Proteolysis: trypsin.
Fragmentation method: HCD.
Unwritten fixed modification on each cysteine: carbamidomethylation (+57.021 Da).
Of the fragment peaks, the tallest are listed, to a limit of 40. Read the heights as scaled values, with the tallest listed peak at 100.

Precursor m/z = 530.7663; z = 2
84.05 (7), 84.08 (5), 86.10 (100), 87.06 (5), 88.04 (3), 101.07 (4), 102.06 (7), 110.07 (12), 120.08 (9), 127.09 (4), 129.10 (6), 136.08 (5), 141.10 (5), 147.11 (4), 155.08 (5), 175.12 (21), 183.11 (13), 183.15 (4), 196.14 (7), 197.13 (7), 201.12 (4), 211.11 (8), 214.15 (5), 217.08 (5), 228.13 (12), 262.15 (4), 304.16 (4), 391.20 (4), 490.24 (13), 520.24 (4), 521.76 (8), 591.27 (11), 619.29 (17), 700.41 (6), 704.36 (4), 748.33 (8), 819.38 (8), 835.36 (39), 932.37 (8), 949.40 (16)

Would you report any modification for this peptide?
The answer is no.

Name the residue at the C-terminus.
Arginine (R)

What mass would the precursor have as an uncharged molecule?
Neutral mass = 2 × (m/z − 1.00728) = 1059.518 Da.

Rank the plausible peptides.
QLDLAESER 99%

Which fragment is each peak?
84.05 -> Imm-E-H2O, 86.10 -> Imm-L/I, 88.04 -> Imm-D, 101.07 -> a1, 102.06 -> Imm-E, 175.12 -> y1, 214.15 -> a2, 217.08 -> ES internal, 304.16 -> y2, 391.20 -> y3, 520.24 -> y4, 521.76 -> p-H2O++, 591.27 -> y5, 704.36 -> y6, 819.38 -> y7
Apparently also in the isolation window: LNSEEWER, 2+, precursor 531.74. Ions: 228.13 -> b2, 490.24 -> y3, 619.29 -> y4, 748.33 -> y5, 835.36 -> y6, 949.40 -> y7